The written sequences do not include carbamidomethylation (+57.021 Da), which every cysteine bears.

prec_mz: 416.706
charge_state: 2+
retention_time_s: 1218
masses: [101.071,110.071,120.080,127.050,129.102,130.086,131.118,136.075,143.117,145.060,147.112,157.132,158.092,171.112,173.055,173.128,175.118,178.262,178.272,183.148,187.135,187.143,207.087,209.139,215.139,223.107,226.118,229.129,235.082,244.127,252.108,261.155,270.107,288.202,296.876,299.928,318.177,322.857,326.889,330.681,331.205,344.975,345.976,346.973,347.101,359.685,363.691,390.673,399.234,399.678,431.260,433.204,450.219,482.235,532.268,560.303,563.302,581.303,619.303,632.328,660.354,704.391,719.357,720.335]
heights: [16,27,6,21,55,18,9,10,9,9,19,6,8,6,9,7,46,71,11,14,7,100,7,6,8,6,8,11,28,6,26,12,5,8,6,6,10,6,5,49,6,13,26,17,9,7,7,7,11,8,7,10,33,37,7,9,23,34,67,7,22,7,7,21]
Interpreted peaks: [(129.10, "y1-H2O"), (130.09, "y1-NH3"), (145.06, "a2"), (147.11, "y1"), (173.06, "b2"), (270.11, "b3"), (330.68, "y6²⁺"), (450.22, "y4"), (563.30, "y5"), (660.35, "y6")]
Rank 1: GDPLSSEK (prob. 95%)
Modified residues: none | Chemical formula: C34H57N9O15 | Calculated monoisotopic mass: 831.3974 Da | Intensity explained: 22% | Precursor neutral mass: 831.397 Da

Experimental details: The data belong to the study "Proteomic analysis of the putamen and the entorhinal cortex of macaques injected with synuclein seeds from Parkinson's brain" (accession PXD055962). Sample details: organism: Papio (baboon). Cleavage enzyme: trypsin. Note that the data were acquired on Orbitrap Fusion Lumos with HCD fragmentation.